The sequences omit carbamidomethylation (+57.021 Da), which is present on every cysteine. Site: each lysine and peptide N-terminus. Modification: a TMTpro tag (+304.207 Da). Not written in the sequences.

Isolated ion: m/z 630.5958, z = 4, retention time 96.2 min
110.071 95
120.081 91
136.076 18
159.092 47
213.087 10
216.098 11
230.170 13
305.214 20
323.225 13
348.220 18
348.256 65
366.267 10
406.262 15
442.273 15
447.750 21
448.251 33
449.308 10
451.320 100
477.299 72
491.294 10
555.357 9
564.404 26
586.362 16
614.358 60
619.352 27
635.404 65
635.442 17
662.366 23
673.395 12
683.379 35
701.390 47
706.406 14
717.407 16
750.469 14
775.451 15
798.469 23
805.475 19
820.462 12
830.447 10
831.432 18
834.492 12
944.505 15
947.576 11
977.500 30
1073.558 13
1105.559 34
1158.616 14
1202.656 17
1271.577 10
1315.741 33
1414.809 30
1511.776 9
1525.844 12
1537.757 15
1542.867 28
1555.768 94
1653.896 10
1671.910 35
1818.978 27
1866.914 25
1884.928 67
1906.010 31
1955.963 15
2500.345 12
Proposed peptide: TAHSFEQVLTDITDAIK, carrying a sodium ion in place of a proton (+21.982 Da) at an undetermined site
Reliability: 90%
Precursor neutral mass: 2518.354 Da
Ion assignments: 451.320: y1; 110.071: immonium H; 1555.768: b11; 120.081: immonium F; 477.299: b2; 1884.928: b14; 614.358: b3; 701.390: b4; 683.379: b4-H2O; 1671.910: y12; 1105.559: b7; 1315.741: y9; 1906.010: y14; 1414.809: y10; 977.500: b6; 1542.867: y11; 1818.978: y13; 564.404: y2; 1866.914: b14-H2O; 305.214: tag ion; 635.442: y3; 1202.656: y8; 586.362: a3; 1955.963: b15; 406.262: b1; 1537.757: b11-H2O; 944.505: y14-H2O++; 750.469: y4; 673.395: a4; 1525.844: y11-NH3; 834.492: y5-NH3; 947.576: y6-NH3; 830.447: b5-H2O; 1653.896: y12-H2O; 449.308: a2

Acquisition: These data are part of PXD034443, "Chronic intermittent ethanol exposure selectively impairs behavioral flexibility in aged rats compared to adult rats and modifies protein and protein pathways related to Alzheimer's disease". organism=Rattus norvegicus. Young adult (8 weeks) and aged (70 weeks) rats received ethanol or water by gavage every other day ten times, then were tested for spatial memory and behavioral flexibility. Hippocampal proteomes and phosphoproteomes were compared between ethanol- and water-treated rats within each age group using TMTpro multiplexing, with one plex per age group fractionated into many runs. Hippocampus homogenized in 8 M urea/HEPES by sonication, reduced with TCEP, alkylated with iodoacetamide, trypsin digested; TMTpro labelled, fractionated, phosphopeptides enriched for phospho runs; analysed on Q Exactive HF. Experimental condition: material: hippocampus; time: aged (70 weeks old at start); tmt mix: ethanol gavage and water gavage rats; fraction: 17. The sample was digested using trypsin. The measurements were made on Q Exactive HF.